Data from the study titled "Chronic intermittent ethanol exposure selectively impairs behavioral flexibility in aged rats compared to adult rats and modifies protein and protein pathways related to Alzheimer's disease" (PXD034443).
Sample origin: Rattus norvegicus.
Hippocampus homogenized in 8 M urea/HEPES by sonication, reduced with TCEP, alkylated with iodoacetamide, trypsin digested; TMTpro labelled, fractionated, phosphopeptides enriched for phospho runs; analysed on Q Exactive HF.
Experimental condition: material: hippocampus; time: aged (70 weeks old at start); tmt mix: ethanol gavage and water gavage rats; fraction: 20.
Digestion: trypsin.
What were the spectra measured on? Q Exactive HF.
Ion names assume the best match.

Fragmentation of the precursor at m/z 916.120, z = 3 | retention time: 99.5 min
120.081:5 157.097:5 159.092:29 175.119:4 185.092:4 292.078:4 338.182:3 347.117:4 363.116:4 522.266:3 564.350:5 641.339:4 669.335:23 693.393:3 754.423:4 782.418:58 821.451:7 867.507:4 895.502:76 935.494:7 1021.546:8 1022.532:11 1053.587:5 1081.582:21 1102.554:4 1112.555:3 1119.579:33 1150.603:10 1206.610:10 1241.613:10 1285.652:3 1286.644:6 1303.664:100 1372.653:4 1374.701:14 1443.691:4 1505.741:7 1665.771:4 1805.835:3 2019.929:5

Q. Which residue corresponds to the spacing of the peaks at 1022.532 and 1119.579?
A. Delta = 97.047; match: proline (P) (residue mass 97.053).

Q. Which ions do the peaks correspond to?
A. 175.119 y1+; 338.182 y2+; 564.350 y4+; 693.393 y5+; 821.451 y7+; 935.494 y8+; 1022.532 y9+; 1119.579 y10+; 1206.610 y11+; 1303.664 y12+; 1374.701 y13+; 1505.741 y14+; 1665.771 y15+; 522.266 b2+; 669.335 b3+; 782.418 b4+; 895.502 b5+; 1081.582 b6+; 1241.613 b7+; 1372.653 b8+; 1443.691 b9+; 1102.554 y10-NH3+; 1285.652 y12-H2O+; 1286.644 y12-NH3+; 641.339 a3+; 754.423 a4+; 867.507 a5+; 1053.587 a6+; 157.097 internal PS-CO; 185.092 internal PS; 292.078 internal C[Carbamidomethyl]M; 347.117 internal WC[Carbamidomethyl]; 363.116 internal C[Carbamidomethyl]MA; 120.081 immonium F; 159.092 immonium W

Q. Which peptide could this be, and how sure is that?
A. [TMTpro]-C[Carbamidomethyl]GFLLWC[Carbamidomethyl]MAPSPSNGAELLYR
Est. probability: 99%

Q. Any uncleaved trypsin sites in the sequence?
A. No.